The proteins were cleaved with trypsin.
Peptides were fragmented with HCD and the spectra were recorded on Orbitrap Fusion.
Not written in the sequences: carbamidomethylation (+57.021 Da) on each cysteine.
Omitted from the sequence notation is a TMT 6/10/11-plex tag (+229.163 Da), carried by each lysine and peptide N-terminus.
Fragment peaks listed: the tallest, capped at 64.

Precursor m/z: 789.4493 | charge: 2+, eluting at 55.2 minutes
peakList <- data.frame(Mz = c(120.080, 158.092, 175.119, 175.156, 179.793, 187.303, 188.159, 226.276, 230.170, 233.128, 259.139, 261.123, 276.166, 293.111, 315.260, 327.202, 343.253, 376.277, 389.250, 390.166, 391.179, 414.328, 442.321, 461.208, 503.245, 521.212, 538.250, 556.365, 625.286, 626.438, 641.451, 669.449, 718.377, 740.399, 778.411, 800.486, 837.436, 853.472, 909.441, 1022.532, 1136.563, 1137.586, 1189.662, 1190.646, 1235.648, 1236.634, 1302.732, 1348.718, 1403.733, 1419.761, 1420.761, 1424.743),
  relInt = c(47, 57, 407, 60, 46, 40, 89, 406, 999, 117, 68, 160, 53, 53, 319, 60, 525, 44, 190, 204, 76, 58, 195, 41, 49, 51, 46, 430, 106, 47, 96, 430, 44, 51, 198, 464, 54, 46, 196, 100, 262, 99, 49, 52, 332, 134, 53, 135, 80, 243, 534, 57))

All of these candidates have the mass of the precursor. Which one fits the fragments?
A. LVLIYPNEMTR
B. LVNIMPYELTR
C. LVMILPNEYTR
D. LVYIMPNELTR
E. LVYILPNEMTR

It's B: LVNIMPYELTR. In terms of matched b and y ions, the counts are 7 for A, 14 for B, 7 for C, 9 for D and 7 for E.

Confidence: 0.99
Fragment annotation: y1-NH3 at 158.092, y1 at 175.119, tag ion at 230.170, internal PY-CO at 233.128, y2-NH3 at 259.139, internal PY at 261.123, y2 at 276.166, internal YE at 293.111, a1 at 315.260, internal VNI at 327.202, b1 at 343.253, y3 at 389.250, internal PYE at 390.166, a2 at 414.328, b2 at 442.321, b3 at 556.365, a4 at 641.451, b4 at 669.449, y6 at 778.411, b5 at 800.486, y7 at 909.441, y8 at 1022.532, y9 at 1136.563, y10 at 1235.648, b9 at 1302.732